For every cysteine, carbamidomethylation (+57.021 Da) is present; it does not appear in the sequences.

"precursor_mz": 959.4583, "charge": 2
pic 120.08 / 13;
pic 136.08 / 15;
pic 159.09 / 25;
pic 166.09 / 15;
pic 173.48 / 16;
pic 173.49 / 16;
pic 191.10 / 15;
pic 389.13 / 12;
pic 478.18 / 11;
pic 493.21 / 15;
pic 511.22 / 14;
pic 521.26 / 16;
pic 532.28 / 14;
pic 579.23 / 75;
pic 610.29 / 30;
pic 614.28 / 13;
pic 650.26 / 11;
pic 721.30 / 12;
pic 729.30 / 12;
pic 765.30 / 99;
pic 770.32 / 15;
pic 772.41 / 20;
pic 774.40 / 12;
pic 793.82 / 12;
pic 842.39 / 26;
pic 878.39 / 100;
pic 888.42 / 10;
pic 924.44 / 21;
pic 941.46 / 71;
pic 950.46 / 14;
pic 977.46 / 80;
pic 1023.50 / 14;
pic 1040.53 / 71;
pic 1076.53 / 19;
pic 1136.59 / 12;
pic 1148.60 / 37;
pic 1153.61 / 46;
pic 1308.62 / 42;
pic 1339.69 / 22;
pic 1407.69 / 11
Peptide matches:
  GELENADLVVLWTDGDTA (confident, 99%)
Modified residues: none
Formula: C83H128N20O32
Calculated monoisotopic mass: 1916.9004 Da
Error: +0.9 ppm
Backbone bonds with an ion: 9 of 17
Source protein: Dopamine beta-hydroxylase (DBH, P09172)
Precursor neutral mass: 1916.902 Da
Cleavage: one end was not made by the enzyme
Residues whose order the peaks leave open: G1-A6, D14-D16, T17-A18
Annotated peaks:
pic 120.08 / 13 (unassigned);
pic 136.08 / 15 (unassigned);
pic 159.09 / 25 (W immonium);
pic 166.09 / 15 (unassigned);
pic 173.48 / 16 (unassigned);
pic 173.49 / 16 (unassigned);
pic 191.10 / 15 (y2);
pic 389.13 / 12 (int TDGD);
pic 478.18 / 11 (y5);
pic 493.21 / 15 (unassigned);
pic 511.22 / 14 (unassigned);
pic 521.26 / 16 (unassigned);
pic 532.28 / 14 (unassigned);
pic 579.23 / 75 (y6);
pic 610.29 / 30 (unassigned);
pic 614.28 / 13 (b6);
pic 650.26 / 11 (unassigned);
pic 721.30 / 12 (unassigned);
pic 729.30 / 12 (b7);
pic 765.30 / 99 (y7);
pic 770.32 / 15 (unassigned);
pic 772.41 / 20 (unassigned);
pic 774.40 / 12 (unassigned);
pic 793.82 / 12 (unassigned);
pic 842.39 / 26 (b8);
pic 878.39 / 100 (y8);
pic 888.42 / 10 (unassigned);
pic 924.44 / 21 (b9-NH3);
pic 941.46 / 71 (b9);
pic 950.46 / 14 (parent-H2O(2+));
pic 977.46 / 80 (y9);
pic 1023.50 / 14 (b10-NH3);
pic 1040.53 / 71 (b10);
pic 1076.53 / 19 (y10);
pic 1136.59 / 12 (b11-NH3);
pic 1148.60 / 37 (unassigned);
pic 1153.61 / 46 (b11);
pic 1308.62 / 42 (unassigned);
pic 1339.69 / 22 (b12);
pic 1407.69 / 11 (unassigned)

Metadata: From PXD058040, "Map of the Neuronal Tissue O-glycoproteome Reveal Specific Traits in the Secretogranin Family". Organism of origin: Homo sapiens. Sample details: strain: SH-SY5Y; material: conditioned culture medium (secretome); genotype: wild type; medium: serum-free RPMI. Peptides were generated by digestion with trypsin. Spectra from Orbitrap Fusion, fragmentation method HCD.